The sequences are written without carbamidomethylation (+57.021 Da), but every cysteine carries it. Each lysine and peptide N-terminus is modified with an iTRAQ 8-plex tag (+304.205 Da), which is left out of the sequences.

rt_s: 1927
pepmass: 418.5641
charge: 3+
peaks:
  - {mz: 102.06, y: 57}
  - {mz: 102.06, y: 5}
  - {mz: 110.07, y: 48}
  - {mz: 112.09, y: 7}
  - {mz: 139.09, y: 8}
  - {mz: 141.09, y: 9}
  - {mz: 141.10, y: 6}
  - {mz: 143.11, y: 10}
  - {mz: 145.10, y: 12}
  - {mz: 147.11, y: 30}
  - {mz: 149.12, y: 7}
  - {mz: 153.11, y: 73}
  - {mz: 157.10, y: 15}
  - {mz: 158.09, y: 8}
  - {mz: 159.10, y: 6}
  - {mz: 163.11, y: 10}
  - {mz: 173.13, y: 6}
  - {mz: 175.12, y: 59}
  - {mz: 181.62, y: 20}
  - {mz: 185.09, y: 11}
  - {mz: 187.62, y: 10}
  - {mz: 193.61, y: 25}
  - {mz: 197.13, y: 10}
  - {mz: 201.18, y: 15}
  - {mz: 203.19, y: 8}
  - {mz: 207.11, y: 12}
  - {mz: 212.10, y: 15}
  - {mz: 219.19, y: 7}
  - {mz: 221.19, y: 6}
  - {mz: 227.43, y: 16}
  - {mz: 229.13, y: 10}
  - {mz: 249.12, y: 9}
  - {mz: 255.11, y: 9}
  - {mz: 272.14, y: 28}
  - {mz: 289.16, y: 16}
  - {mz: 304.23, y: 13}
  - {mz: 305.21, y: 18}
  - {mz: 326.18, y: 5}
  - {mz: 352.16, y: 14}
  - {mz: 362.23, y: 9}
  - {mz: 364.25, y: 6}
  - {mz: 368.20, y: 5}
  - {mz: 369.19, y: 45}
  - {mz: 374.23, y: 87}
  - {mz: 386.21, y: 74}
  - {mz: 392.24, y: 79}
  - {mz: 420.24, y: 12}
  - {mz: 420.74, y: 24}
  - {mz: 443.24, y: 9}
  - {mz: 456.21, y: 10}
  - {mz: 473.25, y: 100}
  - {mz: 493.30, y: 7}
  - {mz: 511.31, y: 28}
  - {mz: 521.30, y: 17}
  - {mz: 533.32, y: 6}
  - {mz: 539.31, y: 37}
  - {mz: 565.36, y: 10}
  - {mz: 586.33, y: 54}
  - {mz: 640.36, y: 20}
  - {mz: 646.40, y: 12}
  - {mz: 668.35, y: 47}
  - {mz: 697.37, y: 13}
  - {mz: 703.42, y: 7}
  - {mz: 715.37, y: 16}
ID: SFEISPNR - 0.99
Mods: only the fixed ones
Formula: C48[13C]7H88N15[15N]O17
Precursor error: -1.1 ppm
Intensity explained: 57%
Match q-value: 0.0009
Source protein: Collagen type XII alpha 1 chain (COL12A1, A0A452F8J7)
Position in protein: 466-473
Organism: Capra hircus
Order not fixed by the main ion series: none
Interpreted peaks: 473.25 [y_4]; 392.24 [b_1]; 386.21 [y_3]; 175.12 [y_1]; 102.06 [imm E]; 586.33 [y_5]; 668.35 [b_3]; 369.19 [y_3-17]; 539.31 [b_2]; 272.14 [y_2-17]; 511.31 [a_2]; 193.61 [y_3^2]; 640.36 [a_3]; 521.30 [b_2-18]; 715.37 [y_6]; 289.16 [y_2]; 212.10 [internal PN]; 157.10 [internal SP-28]; 697.37 [y_6-18]; 185.09 [internal SP]; 158.09 [y_1-17]; 112.09 [imm R-17]; 364.25 [a_1]; 368.20 [y_3-18]

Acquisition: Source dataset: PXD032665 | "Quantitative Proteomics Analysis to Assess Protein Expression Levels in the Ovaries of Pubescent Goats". Sample species: Capra hircus. Recorded for this sample: strain: Anhui white goat; material: ovary; itraq mix: prepubertal and pubertal ovaries. Proteins were digested with trypsin. The experiment used Q Exactive HF as its mass spectrometer.